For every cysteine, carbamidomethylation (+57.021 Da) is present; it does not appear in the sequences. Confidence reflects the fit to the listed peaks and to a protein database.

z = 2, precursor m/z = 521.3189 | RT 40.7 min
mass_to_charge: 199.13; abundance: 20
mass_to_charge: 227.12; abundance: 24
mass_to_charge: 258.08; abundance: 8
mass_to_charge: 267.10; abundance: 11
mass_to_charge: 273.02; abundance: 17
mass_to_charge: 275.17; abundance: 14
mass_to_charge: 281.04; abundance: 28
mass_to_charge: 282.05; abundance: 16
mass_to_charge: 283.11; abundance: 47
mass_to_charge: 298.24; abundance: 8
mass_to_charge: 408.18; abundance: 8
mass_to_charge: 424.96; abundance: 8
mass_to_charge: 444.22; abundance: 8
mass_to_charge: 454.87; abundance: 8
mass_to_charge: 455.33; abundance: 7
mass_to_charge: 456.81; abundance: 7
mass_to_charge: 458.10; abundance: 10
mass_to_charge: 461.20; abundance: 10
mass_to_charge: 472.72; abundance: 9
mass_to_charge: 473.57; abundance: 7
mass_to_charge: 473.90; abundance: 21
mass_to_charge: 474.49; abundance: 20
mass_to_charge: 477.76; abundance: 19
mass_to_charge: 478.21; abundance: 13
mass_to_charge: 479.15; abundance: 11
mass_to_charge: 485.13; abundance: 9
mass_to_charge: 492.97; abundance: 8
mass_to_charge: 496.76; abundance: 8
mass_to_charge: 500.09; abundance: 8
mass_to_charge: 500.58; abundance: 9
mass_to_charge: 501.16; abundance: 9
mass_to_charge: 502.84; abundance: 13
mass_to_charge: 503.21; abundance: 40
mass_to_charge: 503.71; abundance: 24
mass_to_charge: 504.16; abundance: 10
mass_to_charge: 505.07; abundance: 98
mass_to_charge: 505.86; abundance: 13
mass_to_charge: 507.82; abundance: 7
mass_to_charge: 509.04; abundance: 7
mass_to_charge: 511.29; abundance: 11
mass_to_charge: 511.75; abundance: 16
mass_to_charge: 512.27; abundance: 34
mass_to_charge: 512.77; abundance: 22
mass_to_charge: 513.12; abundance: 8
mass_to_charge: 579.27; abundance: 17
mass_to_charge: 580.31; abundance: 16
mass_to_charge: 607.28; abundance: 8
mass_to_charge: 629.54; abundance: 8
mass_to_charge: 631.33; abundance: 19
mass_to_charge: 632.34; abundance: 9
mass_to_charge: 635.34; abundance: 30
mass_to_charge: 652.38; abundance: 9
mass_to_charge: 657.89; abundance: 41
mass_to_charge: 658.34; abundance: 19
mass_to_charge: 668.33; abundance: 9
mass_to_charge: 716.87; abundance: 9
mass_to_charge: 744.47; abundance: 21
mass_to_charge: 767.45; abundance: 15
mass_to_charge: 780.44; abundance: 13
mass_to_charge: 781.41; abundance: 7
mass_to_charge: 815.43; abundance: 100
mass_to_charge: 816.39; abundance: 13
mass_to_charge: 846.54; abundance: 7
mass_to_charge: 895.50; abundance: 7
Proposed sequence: LLALQLDQK
ID confidence: near certain
Modifications: none
Elemental formula: C47H84N12O14
Error: +0.2 ppm
Intensity explained: 32%
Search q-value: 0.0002
Source protein: Retinol dehydrogenase 5 (Rdh5, O55240)
Protein's organism: Mus musculus
Neutral mass: 1040.623 Da
Order taken from the database: none
Matched peaks: 275.17 is y2, 503.21 is y4, 631.33 is y5, 744.47 is y6, 815.43 is y7, 408.18 is y7^2+, 227.12 is b2, 298.24 is b3, 652.38 is b6, 767.45 is b7, 895.50 is b8, 258.08 is y2-NH3, 199.13 is a2, 512.27 is parent-H2O^2+, 632.34 is y5 isotope, 816.39 is y7 isotope

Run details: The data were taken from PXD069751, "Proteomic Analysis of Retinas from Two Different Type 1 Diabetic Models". Material from Mus musculus was analysed. Retinas homogenized in Tris with lithium dodecyl sulfate, reduced, alkylated, methanol-precipitated, trypsin digested, HLB cleanup; nanoLC (Aurora C18, 120 min gradient) with DIA on Orbitrap Eclipse, HCD. Experimental condition: material: retina. Digest: trypsin. Instrument and fragmentation method: Orbitrap Eclipse, CID. Fragments were measured at unit resolution, so match them within 0.5 m/z.